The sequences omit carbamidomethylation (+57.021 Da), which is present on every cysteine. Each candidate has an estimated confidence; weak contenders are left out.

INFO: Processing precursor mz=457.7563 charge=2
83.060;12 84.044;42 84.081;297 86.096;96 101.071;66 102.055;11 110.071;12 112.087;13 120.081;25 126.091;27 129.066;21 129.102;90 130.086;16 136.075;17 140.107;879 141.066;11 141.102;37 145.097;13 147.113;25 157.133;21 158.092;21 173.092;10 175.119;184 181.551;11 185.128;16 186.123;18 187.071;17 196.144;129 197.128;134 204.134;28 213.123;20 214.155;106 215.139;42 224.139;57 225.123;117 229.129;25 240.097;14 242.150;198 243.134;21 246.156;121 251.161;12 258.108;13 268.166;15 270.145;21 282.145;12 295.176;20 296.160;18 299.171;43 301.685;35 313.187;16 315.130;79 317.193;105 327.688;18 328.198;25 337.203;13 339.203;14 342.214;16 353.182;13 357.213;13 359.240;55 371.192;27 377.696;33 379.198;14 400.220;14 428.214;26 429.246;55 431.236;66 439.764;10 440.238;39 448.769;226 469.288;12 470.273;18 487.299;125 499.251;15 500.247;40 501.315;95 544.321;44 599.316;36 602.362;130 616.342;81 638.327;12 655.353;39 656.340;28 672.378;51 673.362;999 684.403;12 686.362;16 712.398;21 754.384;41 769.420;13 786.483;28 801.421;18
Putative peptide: GK[Propionyl]GEQIAR, 90%
Molecular formula: C38H67N13O13
Theoretical neutral mass: 913.4981 Da
Error: -0.1 ppm
Matched intensity: 48%
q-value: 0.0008
Protein's organism: Homo sapiens
What each peak is: 175.119 [y1], 246.156 [y2], 359.240 [y3], 487.299 [y4], 616.342 [y5], 673.362 [y6], 429.246 [y7++], 242.150 [b2], 299.171 [b3], 428.214 [b4], 158.092 [y1-NH3], 229.129 [y2-NH3], 342.214 [y3-NH3], 469.288 [y4-H2O], 470.273 [y4-NH3], 599.316 [y5-NH3], 655.353 [y6-H2O], 656.340 [y6-NH3], 224.139 [b2-H2O], 225.123 [b2-NH3], 282.145 [b3-NH3], 214.155 [a2], 400.220 [a4], 157.133 [int. IA-CO], 185.128 [int. IA], 187.071 [int. GE], 240.097 [int. EQ-H2O], 258.108 [int. EQ], 313.187 [int. QIA], 315.130 [int. GEQ], 353.182 [int. K[Propionyl]GE-H2O], 371.192 [int. K[Propionyl]GE], 499.251 [int. K[Propionyl]GEQ], 84.044 [immonium E-H2O], 86.096 [immonium L/I], 101.071 [immonium Q], 102.055 [immonium E], 112.087 [immonium R-NH3]

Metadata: Species listed for the study: Escherichia coli and Homo sapiens. Conditions of this sample: strain: A549; material: cells; treatment: no fixation; dose: 1 mM labeling reagent; time: 30 min labeling; medium: Ham's F-12K with 10% FBS. The digesting enzyme was trypsin. Setup: Orbitrap Eclipse, HCD.